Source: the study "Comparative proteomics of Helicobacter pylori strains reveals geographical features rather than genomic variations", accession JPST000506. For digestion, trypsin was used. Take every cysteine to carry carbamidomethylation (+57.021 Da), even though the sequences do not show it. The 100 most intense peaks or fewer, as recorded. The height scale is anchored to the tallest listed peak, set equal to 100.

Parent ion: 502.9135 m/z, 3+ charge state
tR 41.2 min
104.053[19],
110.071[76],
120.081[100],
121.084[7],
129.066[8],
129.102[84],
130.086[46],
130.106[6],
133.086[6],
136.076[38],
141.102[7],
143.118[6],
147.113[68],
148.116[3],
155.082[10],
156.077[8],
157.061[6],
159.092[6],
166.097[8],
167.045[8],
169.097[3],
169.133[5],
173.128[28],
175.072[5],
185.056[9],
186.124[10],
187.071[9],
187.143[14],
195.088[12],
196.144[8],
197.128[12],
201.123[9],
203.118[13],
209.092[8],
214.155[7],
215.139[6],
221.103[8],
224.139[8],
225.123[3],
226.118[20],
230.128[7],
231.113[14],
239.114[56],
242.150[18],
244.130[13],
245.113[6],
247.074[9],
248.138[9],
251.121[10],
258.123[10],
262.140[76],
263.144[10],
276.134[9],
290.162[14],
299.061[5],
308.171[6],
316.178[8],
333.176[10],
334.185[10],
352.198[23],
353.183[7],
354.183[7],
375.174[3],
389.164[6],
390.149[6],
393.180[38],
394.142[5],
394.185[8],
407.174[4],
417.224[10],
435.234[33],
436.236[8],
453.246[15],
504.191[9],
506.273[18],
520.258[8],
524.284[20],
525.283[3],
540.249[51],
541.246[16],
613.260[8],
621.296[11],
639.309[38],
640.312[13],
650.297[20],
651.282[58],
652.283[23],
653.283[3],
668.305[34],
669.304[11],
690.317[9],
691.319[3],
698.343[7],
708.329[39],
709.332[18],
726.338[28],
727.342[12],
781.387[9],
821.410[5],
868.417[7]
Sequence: HTITADSLQFMDK - 0.99
Mods: none
Calculated mass: 1505.7184 Da
Cleavages seen: 11 of 12
Protein's organism: Helicobacter pylori
Stretches of unproven order: H1-T2
Identified fragments: y1 at 147.113; y2 at 262.140; y3 at 393.180; y4 at 540.249; y5 at 668.305; y6 at 781.387; y7 at 868.417; b2 at 239.114; b3 at 352.198; b4 at 453.246; b5 at 524.284; b6 at 639.309; b7 at 726.338; y1-H2O at 129.102; y1-NH3 at 130.086; y2-H2O at 244.130; y2-NH3 at 245.113; y3-H2O at 375.174; y5-H2O at 650.297; y5-NH3 at 651.282; b2-H2O at 221.103; b3-H2O at 334.185; b4-H2O at 435.234; b5-H2O at 506.273; b6-H2O at 621.296; b7-H2O at 708.329; b8-H2O at 821.410; a7 at 698.343; int SL-CO at 173.128; int AD at 187.071; int TI-CO at 187.143; int TI-H2O at 197.128; int SL at 201.123; int LQ-CO at 214.155; int TI at 215.139; int LQ at 242.150; int MD at 247.074; int QF-CO at 248.138; int QF at 276.134; int FMD at 394.142; int QFM at 407.174; int LQFM at 520.258; M immonium at 104.053; H immonium at 110.071; F immonium at 120.081; F immonium+i at 121.084; y1-H2O+i at 130.106; y1+i at 148.116; y2+i at 263.144; y3+i at 394.185; b4-H2O+i at 436.236; b5+i at 525.283; b6+i at 640.312; y5-NH3+i at 652.283; y5-NH3+2i at 653.283; y5+i at 669.304; b7-H2O+i at 709.332; b7+i at 727.342